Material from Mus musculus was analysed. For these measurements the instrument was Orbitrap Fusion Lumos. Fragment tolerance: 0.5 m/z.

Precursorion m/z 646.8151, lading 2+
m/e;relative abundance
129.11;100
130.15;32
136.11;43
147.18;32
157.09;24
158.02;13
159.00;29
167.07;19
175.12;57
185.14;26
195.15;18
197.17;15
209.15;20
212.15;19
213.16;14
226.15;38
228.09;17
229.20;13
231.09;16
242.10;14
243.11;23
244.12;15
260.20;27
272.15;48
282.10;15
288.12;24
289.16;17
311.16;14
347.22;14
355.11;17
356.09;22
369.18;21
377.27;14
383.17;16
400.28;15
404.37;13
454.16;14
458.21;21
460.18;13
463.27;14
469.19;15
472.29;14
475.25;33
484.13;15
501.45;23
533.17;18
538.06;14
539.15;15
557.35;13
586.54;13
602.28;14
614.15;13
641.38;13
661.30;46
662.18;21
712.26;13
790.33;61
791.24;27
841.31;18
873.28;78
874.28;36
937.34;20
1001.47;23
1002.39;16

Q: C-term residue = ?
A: R (arginine).

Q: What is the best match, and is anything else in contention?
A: INKM[Oxidation]EWWNR (near certain)

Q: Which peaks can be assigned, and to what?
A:
175.12	y1
289.16	y2
475.25	y3
661.30	y4
790.33	y5
937.34	y6
469.19	y6++
228.09	b2
356.09	b3
157.09	y1-H2O
272.15	y2-NH3
458.21	y3-NH3
159.00	imm W
662.18	y4 isotope
791.24	y5 isotope